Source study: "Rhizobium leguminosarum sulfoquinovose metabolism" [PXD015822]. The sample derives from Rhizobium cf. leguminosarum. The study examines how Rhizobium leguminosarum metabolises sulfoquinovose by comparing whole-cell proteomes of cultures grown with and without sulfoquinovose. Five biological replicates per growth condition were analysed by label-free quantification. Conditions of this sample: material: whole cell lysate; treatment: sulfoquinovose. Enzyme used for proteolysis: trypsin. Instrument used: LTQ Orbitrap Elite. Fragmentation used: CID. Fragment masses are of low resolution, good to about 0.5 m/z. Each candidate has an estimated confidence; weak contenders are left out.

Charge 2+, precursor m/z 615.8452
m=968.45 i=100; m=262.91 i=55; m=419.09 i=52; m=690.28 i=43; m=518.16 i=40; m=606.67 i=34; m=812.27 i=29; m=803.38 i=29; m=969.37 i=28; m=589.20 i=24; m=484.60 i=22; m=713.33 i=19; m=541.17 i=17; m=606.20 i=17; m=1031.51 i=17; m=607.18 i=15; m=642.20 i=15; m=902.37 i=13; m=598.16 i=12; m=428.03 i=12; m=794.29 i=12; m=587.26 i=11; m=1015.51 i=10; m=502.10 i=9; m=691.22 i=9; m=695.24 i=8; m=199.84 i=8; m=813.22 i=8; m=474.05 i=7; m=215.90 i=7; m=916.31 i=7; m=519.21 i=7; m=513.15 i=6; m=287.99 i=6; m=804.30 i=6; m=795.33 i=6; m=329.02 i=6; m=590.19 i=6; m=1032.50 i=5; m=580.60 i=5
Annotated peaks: y2+ at 262.91 | y3+ at 419.09 | y4+ at 518.16 | y5+ at 589.20 | y6+ at 690.28 | y7+ at 803.38 | y8+ at 902.37 | y9+ at 1031.51 | b2+ at 199.84 | b3+ at 329.02 | b4+ at 428.03 | b5+ at 541.17 | b6+ at 642.20 | b7+ at 713.33 | b8+ at 812.27 | b9+ at 968.45 | b9++ at 484.60 | b7-H2O+ at 695.24 | b8-H2O+ at 794.29 | a5+ at 513.15 | precursor-H2O++ at 606.67 | y4+ isotope at 519.21 | y5+ isotope at 590.19 | y6+ isotope at 691.22 | y7+ isotope at 804.30 | b8+ isotope at 813.22 | b9+ isotope at 969.37 | y9+ isotope at 1032.50
Assignment: AQEVLTAVRPF [confident]
Mass error: -0.8 ppm | Explained intensity: 85% | Bonds covered: 8 of 10 | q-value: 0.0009 | Observed mass: 1229.676 Da | Termini: one end was not made by the enzyme | Order not fixed by the main ion series: A1-Q2, P10-F11